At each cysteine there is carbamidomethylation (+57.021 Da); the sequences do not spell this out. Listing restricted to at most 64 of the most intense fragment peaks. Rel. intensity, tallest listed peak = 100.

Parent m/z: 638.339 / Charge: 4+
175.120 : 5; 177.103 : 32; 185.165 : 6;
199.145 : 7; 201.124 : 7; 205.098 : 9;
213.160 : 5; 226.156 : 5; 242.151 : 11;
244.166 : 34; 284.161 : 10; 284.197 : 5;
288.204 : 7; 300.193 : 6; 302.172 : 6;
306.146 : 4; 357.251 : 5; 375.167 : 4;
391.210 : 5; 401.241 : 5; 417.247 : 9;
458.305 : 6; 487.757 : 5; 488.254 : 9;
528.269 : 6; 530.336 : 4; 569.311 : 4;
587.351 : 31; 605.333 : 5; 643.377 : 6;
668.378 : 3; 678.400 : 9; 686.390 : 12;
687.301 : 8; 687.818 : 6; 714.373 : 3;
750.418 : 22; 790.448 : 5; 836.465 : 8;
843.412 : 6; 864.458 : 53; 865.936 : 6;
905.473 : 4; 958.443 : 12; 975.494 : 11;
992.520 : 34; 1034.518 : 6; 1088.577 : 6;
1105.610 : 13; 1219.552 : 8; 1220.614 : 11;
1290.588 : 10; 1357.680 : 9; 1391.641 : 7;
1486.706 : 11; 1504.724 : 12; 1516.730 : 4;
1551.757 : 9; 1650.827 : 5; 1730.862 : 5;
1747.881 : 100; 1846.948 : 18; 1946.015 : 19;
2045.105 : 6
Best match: GFTSLVVVPVGHHSVEDFNATLPK
Confidence: 99%
Other possibilities: none
Mods: none; Chemical formula: C117H180N30O34; Bonds covered: 15 of 23; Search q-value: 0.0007; Observed mass: 2549.327 Da; Stretches of unproven order: G1-F2, S4-V6, G11-H12, S14-V15, N19-T21, P23-K24
Fragment assignments:
175.120 : 5 = none; 177.103 : 32 = a2+; 185.165 : 6 = internal LV-CO;
199.145 : 7 = internal VV; 201.124 : 7 = internal SL; 205.098 : 9 = b2+;
213.160 : 5 = internal LV; 226.156 : 5 = y2-H2O+; 242.151 : 11 = none;
244.166 : 34 = y2+; 284.161 : 10 = internal TSL-H2O; 284.197 : 5 = none;
288.204 : 7 = none; 300.193 : 6 = internal SLV; 302.172 : 6 = internal TSL;
306.146 : 4 = b3+; 357.251 : 5 = y3+; 375.167 : 4 = b4-H2O+;
391.210 : 5 = internal PVGH; 401.241 : 5 = internal TSLV; 417.247 : 9 = none;
458.305 : 6 = none; 487.757 : 5 = none; 488.254 : 9 = b5-H2O+;
528.269 : 6 = internal PVGHH; 530.336 : 4 = none; 569.311 : 4 = none;
587.351 : 31 = none; 605.333 : 5 = b6+; 643.377 : 6 = y6+;
668.378 : 3 = none; 678.400 : 9 = none; 686.390 : 12 = b7-H2O+;
687.301 : 8 = none; 687.818 : 6 = none; 714.373 : 3 = none;
750.418 : 22 = none; 790.448 : 5 = y7+; 836.465 : 8 = none;
843.412 : 6 = none; 864.458 : 53 = none; 865.936 : 6 = y16-NH3++;
905.473 : 4 = y8+; 958.443 : 12 = none; 975.494 : 11 = none;
992.520 : 34 = none; 1034.518 : 6 = y9+; 1088.577 : 6 = none;
1105.610 : 13 = none; 1219.552 : 8 = none; 1220.614 : 11 = y11+;
1290.588 : 10 = none; 1357.680 : 9 = y12+; 1391.641 : 7 = none;
1486.706 : 11 = none; 1504.724 : 12 = none; 1516.730 : 4 = none;
1551.757 : 9 = y14+; 1650.827 : 5 = y15+; 1730.862 : 5 = y16-NH3+;
1747.881 : 100 = y16+; 1846.948 : 18 = y17+; 1946.015 : 19 = y18+;
2045.105 : 6 = none

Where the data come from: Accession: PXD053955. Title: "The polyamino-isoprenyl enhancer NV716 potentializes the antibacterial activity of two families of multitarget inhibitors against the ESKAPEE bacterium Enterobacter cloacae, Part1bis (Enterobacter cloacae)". Species of origin: Enterobacter cloacae. Experimental condition: strain: ATCC 23355; material: cell lysate; extract: streptavidin enrichment of click-labelled proteins. Enzyme: trypsin. Acquired on Q Exactive Plus. Peaks come from MaxQuant's processed lists, in which most multiply charged fragments are given as 1+.